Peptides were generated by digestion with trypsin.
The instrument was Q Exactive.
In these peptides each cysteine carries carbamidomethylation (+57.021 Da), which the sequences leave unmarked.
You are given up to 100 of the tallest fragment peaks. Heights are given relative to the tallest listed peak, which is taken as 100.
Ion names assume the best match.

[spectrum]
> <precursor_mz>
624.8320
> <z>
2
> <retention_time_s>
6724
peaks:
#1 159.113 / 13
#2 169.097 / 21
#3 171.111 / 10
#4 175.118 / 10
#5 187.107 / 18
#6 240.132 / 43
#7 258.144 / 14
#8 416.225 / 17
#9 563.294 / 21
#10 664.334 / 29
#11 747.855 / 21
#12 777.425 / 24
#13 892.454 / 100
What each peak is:
- 175.118: y1
- 416.225: y4
- 563.294: y5
- 664.334: y6
- 777.425: y7
- 892.454: y8
- 187.107: b2
- 258.144: b3
- 169.097: b2-18
- 240.132: b3-18
- 159.113: a2
- 171.111: int AV
Possible sequences:
* VSAVDLTFGPSR - very strong
Elemental formula: C55H89N15O18; Precursor mass error: -1.2 ppm; Cleavages seen: 8 of 11; Cleavage: one end was not made by the enzyme; Residues whose order the peaks leave open: V1-S2, G9-S11